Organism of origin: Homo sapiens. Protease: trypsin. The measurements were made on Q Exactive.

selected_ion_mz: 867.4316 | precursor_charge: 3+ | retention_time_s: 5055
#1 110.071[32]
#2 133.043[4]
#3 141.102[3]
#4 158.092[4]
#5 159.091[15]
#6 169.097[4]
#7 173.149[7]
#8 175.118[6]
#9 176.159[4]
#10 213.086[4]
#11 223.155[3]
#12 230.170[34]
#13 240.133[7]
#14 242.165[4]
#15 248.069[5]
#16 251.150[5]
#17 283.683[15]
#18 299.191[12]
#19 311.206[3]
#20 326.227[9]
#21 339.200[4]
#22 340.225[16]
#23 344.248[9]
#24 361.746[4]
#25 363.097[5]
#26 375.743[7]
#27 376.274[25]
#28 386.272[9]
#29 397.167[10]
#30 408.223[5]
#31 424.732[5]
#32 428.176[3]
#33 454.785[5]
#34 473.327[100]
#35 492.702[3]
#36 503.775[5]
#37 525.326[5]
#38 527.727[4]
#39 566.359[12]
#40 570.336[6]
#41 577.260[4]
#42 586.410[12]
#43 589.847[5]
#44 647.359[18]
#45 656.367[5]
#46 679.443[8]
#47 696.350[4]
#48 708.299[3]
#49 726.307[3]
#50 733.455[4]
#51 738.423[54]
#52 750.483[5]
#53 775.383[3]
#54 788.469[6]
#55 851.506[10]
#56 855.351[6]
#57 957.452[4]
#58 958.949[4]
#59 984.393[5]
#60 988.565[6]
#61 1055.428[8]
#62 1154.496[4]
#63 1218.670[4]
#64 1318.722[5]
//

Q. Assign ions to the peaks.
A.
mz,ion
376.274,y1
473.327,y2
586.410,y3
788.469,y5
386.272,b1
242.165,b2(2+)
424.732,b5(2+)
696.350,b9(2+)
566.359,b3-H3PO4
283.683,b3-H3PO4(2+)
679.443,b4-H3PO4
340.225,b4-H3PO4(2+)
750.483,b5-H3PO4
375.743,b5-H3PO4(2+)
525.326,b7-H3PO4(2+)
589.847,b8-H3PO4(2+)
647.359,b9-H3PO4(2+)
958.949,b15-H3PO4(2+)
248.069,internal-SC[+57.0215]
363.097,internal-C[+57.0215]SD
133.043,Imm-C(cam)
159.091,Imm-W
230.170,tag ion

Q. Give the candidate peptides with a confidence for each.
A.
1. [+229.1629]-RPT[+79.9663]LAWLEDSSSC[+57.0215]SDIPK[+229.1629]: 0.99